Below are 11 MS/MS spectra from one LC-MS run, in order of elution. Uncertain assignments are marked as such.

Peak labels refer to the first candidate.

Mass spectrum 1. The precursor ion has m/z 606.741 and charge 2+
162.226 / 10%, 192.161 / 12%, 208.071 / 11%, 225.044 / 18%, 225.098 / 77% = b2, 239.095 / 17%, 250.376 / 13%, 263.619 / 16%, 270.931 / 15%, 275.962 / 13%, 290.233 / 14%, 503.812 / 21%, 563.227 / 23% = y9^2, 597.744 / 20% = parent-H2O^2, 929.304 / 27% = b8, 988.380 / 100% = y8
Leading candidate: SHEDDDETHK (0.75)

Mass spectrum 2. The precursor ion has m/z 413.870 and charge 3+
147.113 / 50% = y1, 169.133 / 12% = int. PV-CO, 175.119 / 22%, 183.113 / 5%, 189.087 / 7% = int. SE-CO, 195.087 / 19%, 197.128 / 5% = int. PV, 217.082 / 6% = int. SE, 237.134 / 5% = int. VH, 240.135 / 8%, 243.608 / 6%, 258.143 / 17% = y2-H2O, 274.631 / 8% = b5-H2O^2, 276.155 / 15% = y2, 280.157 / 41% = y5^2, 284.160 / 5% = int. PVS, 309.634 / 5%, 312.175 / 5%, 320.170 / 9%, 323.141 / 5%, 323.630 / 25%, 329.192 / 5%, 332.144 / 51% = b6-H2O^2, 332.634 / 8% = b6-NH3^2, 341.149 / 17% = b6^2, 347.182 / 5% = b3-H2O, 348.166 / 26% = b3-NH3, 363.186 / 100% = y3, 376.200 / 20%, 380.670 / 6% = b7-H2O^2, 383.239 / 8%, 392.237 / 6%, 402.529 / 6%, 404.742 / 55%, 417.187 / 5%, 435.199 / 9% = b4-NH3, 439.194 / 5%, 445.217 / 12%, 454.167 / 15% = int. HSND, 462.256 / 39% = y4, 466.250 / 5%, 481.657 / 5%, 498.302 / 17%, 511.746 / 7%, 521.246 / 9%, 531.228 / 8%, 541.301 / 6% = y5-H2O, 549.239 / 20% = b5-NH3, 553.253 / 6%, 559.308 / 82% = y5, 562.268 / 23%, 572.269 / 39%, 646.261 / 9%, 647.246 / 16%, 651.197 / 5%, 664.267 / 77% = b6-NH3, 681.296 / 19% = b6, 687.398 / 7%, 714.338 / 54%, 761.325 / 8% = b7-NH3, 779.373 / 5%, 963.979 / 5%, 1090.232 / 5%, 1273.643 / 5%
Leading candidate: QVHSNDPVSEK (0.99)
Monoisotopic mass: 1238.5891 Da

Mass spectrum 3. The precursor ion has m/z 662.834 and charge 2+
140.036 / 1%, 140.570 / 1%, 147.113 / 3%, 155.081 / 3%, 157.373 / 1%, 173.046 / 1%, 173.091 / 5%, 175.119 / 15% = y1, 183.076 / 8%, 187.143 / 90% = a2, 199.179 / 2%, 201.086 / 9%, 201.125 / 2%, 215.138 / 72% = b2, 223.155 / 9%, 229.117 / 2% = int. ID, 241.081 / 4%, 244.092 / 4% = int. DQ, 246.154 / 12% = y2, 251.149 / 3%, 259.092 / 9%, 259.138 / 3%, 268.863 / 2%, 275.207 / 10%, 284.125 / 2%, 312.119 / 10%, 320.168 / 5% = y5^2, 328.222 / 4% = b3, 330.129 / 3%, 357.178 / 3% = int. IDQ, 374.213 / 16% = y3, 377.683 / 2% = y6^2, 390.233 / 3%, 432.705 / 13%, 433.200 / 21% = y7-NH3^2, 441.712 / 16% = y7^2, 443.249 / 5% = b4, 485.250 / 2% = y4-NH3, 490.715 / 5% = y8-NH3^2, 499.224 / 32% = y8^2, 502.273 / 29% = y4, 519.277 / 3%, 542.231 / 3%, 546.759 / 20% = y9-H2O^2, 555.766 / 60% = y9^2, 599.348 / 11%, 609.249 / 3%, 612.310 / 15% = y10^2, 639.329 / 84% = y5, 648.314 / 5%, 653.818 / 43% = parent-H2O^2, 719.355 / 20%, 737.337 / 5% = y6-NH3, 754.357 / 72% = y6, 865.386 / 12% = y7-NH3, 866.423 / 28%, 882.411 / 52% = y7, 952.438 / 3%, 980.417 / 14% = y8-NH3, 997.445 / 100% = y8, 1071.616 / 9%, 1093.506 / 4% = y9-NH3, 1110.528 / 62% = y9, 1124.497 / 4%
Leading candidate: TLIDQN[Deamidated]HQQAR (0.99)
Monoisotopic mass: 1323.6531 Da

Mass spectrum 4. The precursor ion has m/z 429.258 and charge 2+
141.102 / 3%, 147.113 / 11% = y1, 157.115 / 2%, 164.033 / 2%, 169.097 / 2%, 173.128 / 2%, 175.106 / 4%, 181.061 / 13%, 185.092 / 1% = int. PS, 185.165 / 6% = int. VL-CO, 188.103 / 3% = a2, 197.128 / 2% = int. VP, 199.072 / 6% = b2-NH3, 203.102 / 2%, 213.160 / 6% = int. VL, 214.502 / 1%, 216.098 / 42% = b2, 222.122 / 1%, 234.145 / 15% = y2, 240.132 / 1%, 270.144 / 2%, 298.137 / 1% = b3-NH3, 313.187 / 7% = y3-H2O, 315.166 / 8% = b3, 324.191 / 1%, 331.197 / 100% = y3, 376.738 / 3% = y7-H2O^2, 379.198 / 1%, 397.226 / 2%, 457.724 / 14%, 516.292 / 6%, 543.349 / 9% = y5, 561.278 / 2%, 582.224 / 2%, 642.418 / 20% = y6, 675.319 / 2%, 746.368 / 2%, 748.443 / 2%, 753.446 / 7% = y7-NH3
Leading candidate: SQVLVPSK (0.98)
Monoisotopic mass: 856.5018 Da

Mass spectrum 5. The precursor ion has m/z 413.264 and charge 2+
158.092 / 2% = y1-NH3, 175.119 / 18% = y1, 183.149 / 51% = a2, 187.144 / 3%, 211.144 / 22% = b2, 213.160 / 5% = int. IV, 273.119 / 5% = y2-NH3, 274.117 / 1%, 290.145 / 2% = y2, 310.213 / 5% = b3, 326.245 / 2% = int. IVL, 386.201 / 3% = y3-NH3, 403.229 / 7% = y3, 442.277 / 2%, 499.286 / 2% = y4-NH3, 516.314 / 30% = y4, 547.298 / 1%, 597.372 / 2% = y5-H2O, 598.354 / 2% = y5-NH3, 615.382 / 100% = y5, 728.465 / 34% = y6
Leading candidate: PIVLIDR (0.99)
Monoisotopic mass: 824.5120 Da

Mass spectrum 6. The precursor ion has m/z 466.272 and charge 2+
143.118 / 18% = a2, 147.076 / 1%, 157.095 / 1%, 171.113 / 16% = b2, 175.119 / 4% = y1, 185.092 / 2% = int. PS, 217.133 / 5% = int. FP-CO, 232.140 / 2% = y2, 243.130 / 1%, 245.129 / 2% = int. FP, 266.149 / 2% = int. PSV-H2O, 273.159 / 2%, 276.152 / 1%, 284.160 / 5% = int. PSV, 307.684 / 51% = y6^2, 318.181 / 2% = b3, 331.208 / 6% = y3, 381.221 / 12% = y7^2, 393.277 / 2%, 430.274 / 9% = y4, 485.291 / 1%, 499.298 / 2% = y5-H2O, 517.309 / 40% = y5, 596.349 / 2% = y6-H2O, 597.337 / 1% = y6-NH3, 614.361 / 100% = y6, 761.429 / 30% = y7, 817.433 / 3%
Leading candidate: AVFPSVVGR (0.99)
Monoisotopic mass: 930.5287 Da

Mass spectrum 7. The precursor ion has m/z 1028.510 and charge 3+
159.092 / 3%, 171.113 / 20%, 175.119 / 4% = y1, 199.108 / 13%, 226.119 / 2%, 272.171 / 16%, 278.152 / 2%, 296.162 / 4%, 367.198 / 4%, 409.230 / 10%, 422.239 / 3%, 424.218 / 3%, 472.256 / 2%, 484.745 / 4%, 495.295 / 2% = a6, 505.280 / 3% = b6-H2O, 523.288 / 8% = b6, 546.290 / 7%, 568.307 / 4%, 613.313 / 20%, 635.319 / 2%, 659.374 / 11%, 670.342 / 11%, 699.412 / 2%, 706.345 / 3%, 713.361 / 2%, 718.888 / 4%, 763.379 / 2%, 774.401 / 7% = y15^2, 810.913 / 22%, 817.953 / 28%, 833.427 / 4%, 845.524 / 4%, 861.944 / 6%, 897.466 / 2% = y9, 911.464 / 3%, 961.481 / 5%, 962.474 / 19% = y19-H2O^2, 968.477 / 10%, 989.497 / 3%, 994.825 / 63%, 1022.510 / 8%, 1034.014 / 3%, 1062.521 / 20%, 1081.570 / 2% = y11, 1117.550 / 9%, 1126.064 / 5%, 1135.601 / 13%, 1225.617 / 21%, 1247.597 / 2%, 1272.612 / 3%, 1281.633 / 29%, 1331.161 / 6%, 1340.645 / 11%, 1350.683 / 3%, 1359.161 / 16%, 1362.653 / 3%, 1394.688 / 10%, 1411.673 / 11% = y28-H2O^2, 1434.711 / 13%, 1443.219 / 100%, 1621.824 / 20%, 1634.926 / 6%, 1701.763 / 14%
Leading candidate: AGLPSPM[Oxidation]RIGGSHAAN[Deamidated]HLESPSPSSLSPPGR isolated at M+2 (0.30)

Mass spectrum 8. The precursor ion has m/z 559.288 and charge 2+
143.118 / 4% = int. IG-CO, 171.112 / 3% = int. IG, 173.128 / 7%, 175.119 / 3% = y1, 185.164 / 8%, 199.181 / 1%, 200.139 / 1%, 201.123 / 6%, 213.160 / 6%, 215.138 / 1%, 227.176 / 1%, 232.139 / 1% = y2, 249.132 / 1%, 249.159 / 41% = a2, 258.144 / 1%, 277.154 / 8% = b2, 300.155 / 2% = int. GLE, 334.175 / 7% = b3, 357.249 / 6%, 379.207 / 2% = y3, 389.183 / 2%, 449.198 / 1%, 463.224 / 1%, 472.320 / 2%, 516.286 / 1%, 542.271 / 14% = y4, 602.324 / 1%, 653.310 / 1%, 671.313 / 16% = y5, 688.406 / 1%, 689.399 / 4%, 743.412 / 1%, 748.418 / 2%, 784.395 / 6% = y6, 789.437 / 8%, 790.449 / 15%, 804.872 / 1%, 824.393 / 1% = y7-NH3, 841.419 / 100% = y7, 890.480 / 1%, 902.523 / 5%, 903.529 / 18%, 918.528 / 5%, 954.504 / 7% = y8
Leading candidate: YIGLEYFGR (0.99)
Monoisotopic mass: 1116.5604 Da

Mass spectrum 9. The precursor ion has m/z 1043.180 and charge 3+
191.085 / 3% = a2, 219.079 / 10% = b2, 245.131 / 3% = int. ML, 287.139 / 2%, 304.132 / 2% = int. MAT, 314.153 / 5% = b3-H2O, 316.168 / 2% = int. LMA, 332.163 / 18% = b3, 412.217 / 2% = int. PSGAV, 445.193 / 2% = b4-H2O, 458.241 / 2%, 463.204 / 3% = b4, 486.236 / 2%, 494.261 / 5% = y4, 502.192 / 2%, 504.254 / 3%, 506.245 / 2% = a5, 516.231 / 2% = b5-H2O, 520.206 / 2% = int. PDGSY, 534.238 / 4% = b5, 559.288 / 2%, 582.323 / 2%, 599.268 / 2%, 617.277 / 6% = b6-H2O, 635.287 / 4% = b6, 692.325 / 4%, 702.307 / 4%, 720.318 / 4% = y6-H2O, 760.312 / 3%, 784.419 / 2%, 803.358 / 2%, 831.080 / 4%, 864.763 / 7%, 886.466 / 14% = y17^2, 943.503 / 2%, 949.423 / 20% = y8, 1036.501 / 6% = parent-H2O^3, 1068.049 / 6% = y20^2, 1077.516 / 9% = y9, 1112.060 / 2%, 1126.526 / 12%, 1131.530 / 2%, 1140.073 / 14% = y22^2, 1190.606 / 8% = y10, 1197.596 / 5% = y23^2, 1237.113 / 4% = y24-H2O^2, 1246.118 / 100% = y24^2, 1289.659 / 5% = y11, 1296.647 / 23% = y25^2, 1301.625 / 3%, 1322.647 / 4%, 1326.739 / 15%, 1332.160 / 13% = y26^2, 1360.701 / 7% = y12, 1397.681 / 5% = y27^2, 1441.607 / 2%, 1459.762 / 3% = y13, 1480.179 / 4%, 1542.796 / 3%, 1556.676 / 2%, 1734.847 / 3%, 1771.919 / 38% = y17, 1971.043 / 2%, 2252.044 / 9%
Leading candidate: SMLMATPDGSYSLPSGAVAVLKPNEDAFEK isolated at M+2 (0.99)
Monoisotopic mass: 3124.5097 Da

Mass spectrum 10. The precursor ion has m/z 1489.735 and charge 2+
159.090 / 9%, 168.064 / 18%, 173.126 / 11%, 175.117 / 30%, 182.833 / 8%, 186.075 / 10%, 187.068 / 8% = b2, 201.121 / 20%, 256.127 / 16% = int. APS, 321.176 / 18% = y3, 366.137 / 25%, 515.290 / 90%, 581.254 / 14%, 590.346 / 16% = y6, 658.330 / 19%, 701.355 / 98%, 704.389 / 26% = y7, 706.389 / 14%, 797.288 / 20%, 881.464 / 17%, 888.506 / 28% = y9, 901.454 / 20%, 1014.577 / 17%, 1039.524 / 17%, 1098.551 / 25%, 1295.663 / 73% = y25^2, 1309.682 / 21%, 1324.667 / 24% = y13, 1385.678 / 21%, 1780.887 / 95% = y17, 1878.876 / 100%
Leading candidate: GEEAPSLGLDQVLDDLSSFDLANGLVSSK isolated at M+2 (0.85)
Monoisotopic mass: 2975.4611 Da

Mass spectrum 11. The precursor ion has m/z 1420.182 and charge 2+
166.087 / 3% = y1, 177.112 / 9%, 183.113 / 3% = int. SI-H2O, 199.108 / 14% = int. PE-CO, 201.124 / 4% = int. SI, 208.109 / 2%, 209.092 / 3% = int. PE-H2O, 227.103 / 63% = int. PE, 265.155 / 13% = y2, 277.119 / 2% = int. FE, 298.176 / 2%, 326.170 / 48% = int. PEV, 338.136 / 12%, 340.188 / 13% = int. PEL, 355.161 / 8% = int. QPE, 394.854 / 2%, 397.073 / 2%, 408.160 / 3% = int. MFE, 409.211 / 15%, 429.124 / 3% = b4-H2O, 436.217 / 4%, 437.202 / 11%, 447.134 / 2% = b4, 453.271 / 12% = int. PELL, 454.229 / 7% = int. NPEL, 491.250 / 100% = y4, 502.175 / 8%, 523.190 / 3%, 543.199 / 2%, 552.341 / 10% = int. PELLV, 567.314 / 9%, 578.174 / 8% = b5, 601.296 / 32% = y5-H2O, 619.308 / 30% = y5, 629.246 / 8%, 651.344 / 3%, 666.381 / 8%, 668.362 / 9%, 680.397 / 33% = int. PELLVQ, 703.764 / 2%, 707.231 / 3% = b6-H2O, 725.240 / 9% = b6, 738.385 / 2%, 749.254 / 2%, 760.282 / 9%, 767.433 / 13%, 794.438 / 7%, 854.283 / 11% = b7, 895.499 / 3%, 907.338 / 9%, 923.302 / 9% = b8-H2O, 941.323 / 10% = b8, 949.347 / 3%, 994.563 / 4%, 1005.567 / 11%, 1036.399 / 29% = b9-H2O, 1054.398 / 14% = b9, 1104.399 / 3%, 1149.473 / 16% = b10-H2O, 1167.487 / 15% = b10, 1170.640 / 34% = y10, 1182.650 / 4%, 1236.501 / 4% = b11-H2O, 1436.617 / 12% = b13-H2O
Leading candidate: SDEDMFESILSTVTNPELLVQPEVF (0.99)
Monoisotopic mass: 2838.3521 Da

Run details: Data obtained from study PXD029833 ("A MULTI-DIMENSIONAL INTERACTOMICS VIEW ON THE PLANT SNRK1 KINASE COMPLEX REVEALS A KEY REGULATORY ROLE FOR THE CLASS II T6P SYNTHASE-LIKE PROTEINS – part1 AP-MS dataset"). The sample was taken from Arabidopsis thaliana. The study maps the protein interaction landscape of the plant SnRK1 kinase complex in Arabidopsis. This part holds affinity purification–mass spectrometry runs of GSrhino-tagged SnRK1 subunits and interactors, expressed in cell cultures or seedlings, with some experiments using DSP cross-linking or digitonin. Digestion was done with trypsin.